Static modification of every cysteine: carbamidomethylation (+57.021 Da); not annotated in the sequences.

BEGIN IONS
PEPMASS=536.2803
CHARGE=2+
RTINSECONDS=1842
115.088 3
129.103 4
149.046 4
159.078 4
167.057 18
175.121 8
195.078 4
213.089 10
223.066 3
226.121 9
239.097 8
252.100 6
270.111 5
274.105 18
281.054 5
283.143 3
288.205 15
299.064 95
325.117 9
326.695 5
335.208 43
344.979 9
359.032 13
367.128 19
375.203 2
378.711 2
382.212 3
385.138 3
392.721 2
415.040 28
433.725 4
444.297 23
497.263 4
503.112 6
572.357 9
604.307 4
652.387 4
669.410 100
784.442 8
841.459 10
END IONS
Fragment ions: 159.078 -> internal-TG | 175.121 -> y1 | 213.089 -> b2-H2O | 226.121 -> internal-PQ | 270.111 -> b3-H2O | 274.105 -> internal-TGD | 283.143 -> internal-PQG | 288.205 -> y2 | 326.695 -> y6-NH3^2 | 335.208 -> y6^2 | 382.212 -> internal-PQGV | 385.138 -> b4-H2O | 392.721 -> y7^2 | 444.297 -> y4 | 572.357 -> y5 | 652.387 -> y6-NH3 | 669.410 -> y6 | 784.442 -> y7 | 841.459 -> y8
Candidates:
- [+42.0106]-STGDPQGVIR (high, 99%)
Modified residues: acetylation on the N-terminus
Elemental formula: C44H74N14O17
Monoisotopic mass: 1070.5356 Da
Bond coverage: 7 of 9
Organism: Homo sapiens

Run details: The sample under study is from Homo sapiens. Protease for the digest: trypsin. The spectra were recorded with HCD fragmentation.